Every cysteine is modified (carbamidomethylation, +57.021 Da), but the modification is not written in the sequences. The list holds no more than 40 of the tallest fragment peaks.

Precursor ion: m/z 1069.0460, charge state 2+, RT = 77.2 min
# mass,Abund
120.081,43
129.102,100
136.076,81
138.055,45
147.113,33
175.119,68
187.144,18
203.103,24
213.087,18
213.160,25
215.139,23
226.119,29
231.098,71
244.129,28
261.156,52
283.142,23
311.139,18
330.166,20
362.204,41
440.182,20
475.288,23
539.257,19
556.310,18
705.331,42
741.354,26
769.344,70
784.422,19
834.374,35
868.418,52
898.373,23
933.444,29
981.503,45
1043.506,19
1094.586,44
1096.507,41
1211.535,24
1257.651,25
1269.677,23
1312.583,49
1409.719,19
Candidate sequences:
* TEVSTNHVLIYFEELTNK (prob. 99%)
Mods: none | Formula: C96H149N23O32 | Monoisotopic mass: 2136.0739 Da | Intensity explained: 68% | Stretches of unproven order: T1-E2, S4-H7, F12-E14
Peak identities:
147.113	y1
261.156	y2
362.204	y3
475.288	y4
1043.506	y8
1269.677	y10
231.098	b2
330.166	b3
769.344	b7
868.418	b8
981.503	b9
1094.586	b10
1257.651	b11
129.102	y1-H2O
244.129	y2-NH3
213.087	b2-H2O
203.103	a2
741.354	a7
187.144	internal LT-CO
213.160	internal VL
215.139	internal LT
283.142	internal YF-CO
311.139	internal YF
440.182	internal YFE
120.081	Imm-F
136.076	Imm-Y

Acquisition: Proteins were subjected to digestion with trypsin. MS2 spectra: HCD, acquired on Q Exactive.